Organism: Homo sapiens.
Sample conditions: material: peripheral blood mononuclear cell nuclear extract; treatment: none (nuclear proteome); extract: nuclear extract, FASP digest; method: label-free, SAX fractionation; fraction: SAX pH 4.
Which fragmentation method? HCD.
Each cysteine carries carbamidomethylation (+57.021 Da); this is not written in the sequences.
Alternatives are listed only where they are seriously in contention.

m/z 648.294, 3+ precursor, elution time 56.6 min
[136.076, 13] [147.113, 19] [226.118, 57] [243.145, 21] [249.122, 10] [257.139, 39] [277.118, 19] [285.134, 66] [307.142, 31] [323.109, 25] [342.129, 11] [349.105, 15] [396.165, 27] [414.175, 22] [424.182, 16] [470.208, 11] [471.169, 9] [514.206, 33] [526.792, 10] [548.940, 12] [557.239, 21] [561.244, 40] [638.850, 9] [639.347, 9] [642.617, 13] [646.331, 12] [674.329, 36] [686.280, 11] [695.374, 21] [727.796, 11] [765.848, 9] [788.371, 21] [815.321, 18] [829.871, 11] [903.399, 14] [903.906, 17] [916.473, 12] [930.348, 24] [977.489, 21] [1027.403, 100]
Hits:
  HFEFINKPDEESYCK: 0.99
Mods: only the fixed ones
Share of listed intensity explained: 76%
Backbone bonds with an ion: 14 of 14
Species: Homo sapiens
Neutral mass: 1941.860 Da
Order not fixed by the main ion series: none
Fragment ions:
- 136.08: imm. Y
- 147.11: y1
- 243.15: internal NK
- 249.12: internal FE-CO
- 257.14: a2
- 277.12: internal FE
- 285.13: b2
- 307.14: y2
- 342.13: internal PDE
- 396.17: b3-H2O
- 414.18: b3
- 470.21: y3
- 471.17: internal PDEE
- 514.21: y8++
- 557.24: y4
- 561.24: b4
- 642.62: p-NH3+++
- 646.33: a5
- 674.33: b5
- 686.28: y5
- 788.37: b6
- 815.32: y6
- 829.87: y13++
- 903.40: y14++
- 903.91: y14++ isotope
- 916.47: b7
- 930.35: y7
- 1027.40: y8